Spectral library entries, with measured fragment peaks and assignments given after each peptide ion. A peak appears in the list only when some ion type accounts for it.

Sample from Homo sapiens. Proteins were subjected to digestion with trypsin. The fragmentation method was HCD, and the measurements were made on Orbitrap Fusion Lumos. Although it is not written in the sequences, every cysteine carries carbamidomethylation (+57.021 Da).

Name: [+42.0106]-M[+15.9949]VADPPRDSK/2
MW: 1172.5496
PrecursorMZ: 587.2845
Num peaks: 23
129.103 17 y1-H2O
130.087 4 y1-NH3
147.113 10 y1
190.053 53 b1
225.124 3 b2-CH4SO
234.145 10 y2
286.140 15 internal VAD
289.122 21 b2
350.193 23 y6²⁺
360.159 6 b3
411.190 3 b4-CH4SO
466.241 5 internal DPPR
488.248 3 y4-NH3
555.283 12 p-CH4SO²⁺
602.324 4 y5
681.370 3 y6-H2O
682.351 3 y6-NH3
699.377 100 y6
814.402 9 y7
876.424 3 b8-CH4SO
885.437 9 y8
940.415 4 b8
984.504 10 y9
Assignment confidence: 0.99

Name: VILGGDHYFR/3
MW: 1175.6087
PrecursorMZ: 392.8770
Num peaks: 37
110.072 16 immonium H
120.081 24 immonium F
136.076 26 immonium Y
143.118 8 internal LG-CO
158.093 7 y1-NH3
171.113 10 internal LG
175.119 55 y1
185.165 95 a2
199.181 16 internal IL-CO
213.160 21 b2
227.176 3 internal IL
228.135 6 internal LGG
253.094 4 internal DH
301.131 5 internal HY
305.162 3 y2-NH3
310.116 4 internal GDH
311.660 41 y4²⁺
322.188 23 y2
343.164 3 internal LGGD
360.165 4 y5-H2O²⁺
367.138 9 internal GGDH
369.173 12 y5²⁺
388.679 7 y6-H2O²⁺
397.684 23 y6²⁺
417.190 10 y7-H2O²⁺
426.195 100 y7²⁺
473.733 4 y8-H2O²⁺
482.737 44 y8²⁺
485.252 49 y3
605.284 3 y4-NH3
622.311 58 y4
737.338 6 y5
794.359 19 y6
833.368 5 y7-H2O
834.360 9 y7-NH3
851.381 94 y7
964.463 10 y8
Assignment confidence: 0.99

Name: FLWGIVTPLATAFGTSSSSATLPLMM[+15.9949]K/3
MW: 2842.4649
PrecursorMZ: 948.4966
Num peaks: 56
159.091 20 immonium W
183.148 4 internal PL-CO
211.143 6 internal PL
233.164 15 a2
244.108 8 internal WG
261.159 10 b2
282.181 6 internal PLA
294.148 11 y2
306.144 3 internal FGT
342.185 3 internal PLM
357.191 8 internal LWG
361.191 4 y3-CH4SO
383.228 5 internal TPLA
425.189 13 y3
447.239 5 b3
454.269 3 internal PLATA
456.262 5 internal WGIV
470.276 4 internal LWGI
489.220 4 internal PLMM[+15.9949]
504.261 24 b4
571.327 28 y5-CH4SO
589.349 10 a5
601.333 5 internal PLATAF
617.344 18 b5
635.326 100 y5
684.408 4 y6-CH4SO
716.410 15 b6
748.409 15 y6
785.456 6 y7-CH4SO
789.467 4 a7
799.449 7 b7-H2O
817.461 15 b7
849.455 18 y7
856.496 3 y8-CH4SO
857.501 3 y8-CH4SO M+1
920.494 12 y8
943.525 6 y9-CH4SO
1005.010 4 y20-H2O²⁺
1007.528 13 y9
1030.559 6 y10-CH4SO
1076.543 4 y10-H2O
1094.554 16 y10
1098.633 4 b10
1117.594 6 y11-CH4SO
1199.675 4 b11
1268.621 12 y12
1305.669 4 y13-CH4SO
1362.686 6 y14-CH4SO
1369.680 4 y13
1408.685 5 y14-H2O
1409.661 3 y14-NH3
1410.666 4 y14-NH3 M+1
1426.686 13 y14
1555.756 4 y15-H2O
1573.750 5 y15
1644.810 3 y16
Assignment confidence: 0.95

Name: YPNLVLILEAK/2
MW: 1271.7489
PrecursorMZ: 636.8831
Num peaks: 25
129.102 42 y1-H2O
130.086 15 y1-NH3
136.075 90 immonium Y
147.112 33 y1
200.139 14 y2-H2O
201.122 100 y2-NH3
218.149 38 y2
233.128 23 a2
261.123 23 b2
325.186 33 internal PNL
329.182 9 y3-H2O
347.194 9 y3
375.167 25 b3
424.256 15 internal PNLV
488.248 17 b4
537.340 10 internal PNLVL
555.348 55 y10²⁺
573.360 24 y5
650.422 10 internal PNLVLI
686.443 68 y6
785.508 61 y7
813.486 8 b7
898.594 29 y8
1012.635 72 y9
1109.693 15 y10
Assignment confidence: 0.99

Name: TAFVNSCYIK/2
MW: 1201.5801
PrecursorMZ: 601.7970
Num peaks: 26
120.081 100 immonium F
129.102 34 y1-H2O
130.086 22 y1-NH3
136.076 15 immonium Y
145.097 58 a2
147.113 48 y1
173.092 45 b2
191.119 5 internal AF-CO
219.112 6 internal AF
219.149 34 internal FV-CO
242.186 5 y2-H2O
247.144 10 internal FV
260.197 26 y2
320.161 24 b3
362.114 6 internal NSC
401.217 9 b4-H2O
423.262 8 y3
525.177 9 internal NSCY
583.297 11 y4
670.324 20 y5
767.347 9 y6-NH3
784.368 93 y6
866.407 5 y7-NH3
883.435 63 y7
1030.505 64 y8
1101.542 5 y9
Assignment confidence: 0.99